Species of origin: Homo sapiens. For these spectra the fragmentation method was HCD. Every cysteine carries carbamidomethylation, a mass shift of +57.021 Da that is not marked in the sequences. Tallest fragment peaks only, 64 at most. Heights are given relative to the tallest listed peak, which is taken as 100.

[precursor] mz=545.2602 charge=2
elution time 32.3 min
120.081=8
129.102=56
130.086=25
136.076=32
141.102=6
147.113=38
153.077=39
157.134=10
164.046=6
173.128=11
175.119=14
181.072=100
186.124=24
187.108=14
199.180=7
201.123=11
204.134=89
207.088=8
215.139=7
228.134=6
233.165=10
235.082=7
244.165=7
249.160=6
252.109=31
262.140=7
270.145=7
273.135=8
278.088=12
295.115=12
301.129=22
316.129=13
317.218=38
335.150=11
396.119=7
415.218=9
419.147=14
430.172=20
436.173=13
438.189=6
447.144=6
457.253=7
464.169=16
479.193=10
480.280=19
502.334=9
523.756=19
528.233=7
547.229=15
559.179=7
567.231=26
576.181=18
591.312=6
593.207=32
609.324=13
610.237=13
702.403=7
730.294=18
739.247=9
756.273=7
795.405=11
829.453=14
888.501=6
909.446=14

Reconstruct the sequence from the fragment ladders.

A neutral mass of 1088.506 Da follows from the precursor at m/z 545.2602 with charge 2+.

y-ion ladder, read starting at the C-terminus, from H2O plus a proton (19.018):
y1 147.113: +128.095 = K
y2 204.134: +57.021 = G
y3 317.218: +113.084 = L/I
y4 480.280: +163.062 = Y
y5 609.324: +129.044 = E
y6 795.405: +186.081 = W
y7 909.446: +114.041 = N
What remains between the final y ion and the whole peptide (MH+)? 180.07 = H with the terminal +43.01

Reading from the N-terminal end, the b series starts at a proton (1.007):
b1 181.072: +180.065 = H with the terminal +43.01
b2 295.115: +114.043 = N
b4 610.237: +315.122 = a gap, perhaps E + W

The peptide assignment is [+43.0058]-HNWEYLGK, for which the calculated mass is 1088.504 Da. Caveat: nothing in these steps tells L from I.

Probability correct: 99%
Matched peaks:
| m/z | ion |
|---|---|
| 129.102 | y1-H2O |
| 130.086 | y1-NH3 |
| 136.076 | Imm-Y |
| 147.113 | y1 |
| 153.077 | a1 |
| 181.072 | b1 |
| 186.124 | y2-H2O |
| 187.108 | y2-NH3 |
| 204.134 | y2 |
| 273.135 | NW-CO internal |
| 278.088 | b2-NH3 |
| 295.115 | b2 |
| 301.129 | NW internal |
| 316.129 | WE internal |
| 317.218 | y3 |
| 430.172 | NWE internal |
| 464.169 | b3-NH3 |
| 479.193 | WEY internal |
| 480.280 | y4 |
| 591.312 | y5-H2O |
| 593.207 | b4-NH3 |
| 609.324 | y5 |
| 610.237 | b4 |
| 756.273 | b5-NH3 |
| 795.405 | y6 |
| 909.446 | y7 |